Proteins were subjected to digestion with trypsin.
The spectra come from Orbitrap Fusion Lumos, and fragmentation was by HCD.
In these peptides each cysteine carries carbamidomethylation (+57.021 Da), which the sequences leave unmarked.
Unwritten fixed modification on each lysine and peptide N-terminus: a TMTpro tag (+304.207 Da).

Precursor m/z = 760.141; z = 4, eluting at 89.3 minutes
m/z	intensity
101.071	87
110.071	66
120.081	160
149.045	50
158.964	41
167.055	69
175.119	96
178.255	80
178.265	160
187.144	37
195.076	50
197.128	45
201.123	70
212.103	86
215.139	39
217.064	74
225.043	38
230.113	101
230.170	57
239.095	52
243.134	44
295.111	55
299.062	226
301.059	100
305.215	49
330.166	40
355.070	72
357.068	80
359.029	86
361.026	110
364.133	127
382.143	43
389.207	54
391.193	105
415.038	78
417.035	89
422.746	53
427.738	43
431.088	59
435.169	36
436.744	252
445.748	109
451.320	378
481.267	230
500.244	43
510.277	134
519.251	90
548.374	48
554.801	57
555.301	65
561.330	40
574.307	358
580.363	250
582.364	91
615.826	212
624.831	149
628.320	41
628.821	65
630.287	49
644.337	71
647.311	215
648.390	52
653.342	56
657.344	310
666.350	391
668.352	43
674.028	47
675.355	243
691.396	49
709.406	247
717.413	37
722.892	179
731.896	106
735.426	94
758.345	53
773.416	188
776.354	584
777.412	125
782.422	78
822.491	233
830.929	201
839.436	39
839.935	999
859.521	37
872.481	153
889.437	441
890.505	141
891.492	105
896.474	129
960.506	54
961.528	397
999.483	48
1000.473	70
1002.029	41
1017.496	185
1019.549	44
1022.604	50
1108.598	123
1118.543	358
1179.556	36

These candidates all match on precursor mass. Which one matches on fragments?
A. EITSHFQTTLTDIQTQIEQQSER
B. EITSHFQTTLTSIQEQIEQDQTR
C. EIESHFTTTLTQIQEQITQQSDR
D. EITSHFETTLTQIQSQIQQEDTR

It's A: EITSHFQTTLTDIQTQIEQQSER. b and y ion matches: 22 for A, 17 for B, 1 for C and 11 for D.

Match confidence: secure
Peak labels: 175.12 = y1 +R; 391.19 = y3 +SE; 519.25 = y4 +Q; 647.31 = y5 +Q; 776.35 = y6 +E; 889.44 = y7 +I; 1017.50 = y8 +Q; 1118.54 = y9 +T; 648.39 = b3 +EIT; 735.43 = b4 +S; 872.48 = b5 +H; 436.74 = b5^2; 1019.55 = b6 +F; 510.28 = b6^2; 574.31 = b7^2 +Q; 624.83 = b8^2 +T; 675.36 = b9^2 +T; 731.90 = b10^2 +L; 782.42 = b11^2 +T; 839.94 = b12^2 +D; 896.47 = b13^2 +I; 960.51 = b14^2 +Q; 630.29 = y5-NH3; 758.35 = y6-H2O; 999.48 = y8-H2O; 1000.47 = y8-NH3; 500.24 = y8-H2O^2; 717.41 = b4-H2O; 427.74 = b5-H2O^2; 615.83 = b8-H2O^2; 666.35 = b9-H2O^2; 722.89 = b10-H2O^2; 773.42 = b11-H2O^2; 830.93 = b12-H2O^2; 1002.03 = b15-H2O^2; 187.14 = int IT-CO; 197.13 = int IT-H2O; 212.10 = int QT-H2O; 215.14 = int IT; 230.11 = int QT; 243.13 = int IE; 330.17 = int LTD; 101.07 = immonium Q; 110.07 = immonium H; 120.08 = immonium F; 305.22 = cleaved tag